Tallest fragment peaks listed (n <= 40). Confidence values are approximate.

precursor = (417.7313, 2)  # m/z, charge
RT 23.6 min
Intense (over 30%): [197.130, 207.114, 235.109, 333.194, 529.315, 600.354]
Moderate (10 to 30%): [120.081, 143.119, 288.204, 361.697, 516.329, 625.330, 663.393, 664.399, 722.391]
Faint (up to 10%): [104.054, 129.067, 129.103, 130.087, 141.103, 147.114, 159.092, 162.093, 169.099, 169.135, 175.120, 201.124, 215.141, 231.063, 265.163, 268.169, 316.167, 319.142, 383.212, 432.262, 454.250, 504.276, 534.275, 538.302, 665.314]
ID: SFAPVWK
How sure: confident, 99%
Error: +5.4 ppm
Neutral mass: 833.448 Da
Interpreted peaks: 207.114 [a2], 600.354 [y5], 333.194 [y2], 529.315 [y4], 197.130 [int(PV)], 235.109 [b2], 120.081 [F immonium], 159.092 [W immonium], 129.103 [y1-18], 265.163 [y4^2], 268.169 [int(APV)], 432.262 [y3], 147.114 [y1], 454.250 [int(APVW)], 169.099 [int(AP)], 316.167 [y2-17], 141.103 [int(AP-28)], 383.212 [int(PVW)], 169.135 [int(PV-28)], 130.087 [y1-17]

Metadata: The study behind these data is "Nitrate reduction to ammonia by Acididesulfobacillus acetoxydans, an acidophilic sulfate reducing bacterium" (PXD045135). The origin of the sample is Acididesulfobacillus acetoxydans. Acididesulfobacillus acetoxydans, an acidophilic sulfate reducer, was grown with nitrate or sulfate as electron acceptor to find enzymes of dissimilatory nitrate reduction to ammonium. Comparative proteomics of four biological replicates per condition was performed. Cleaved with trypsin. MS instrument: Orbitrap Exploris 480 | fragmentation: HCD.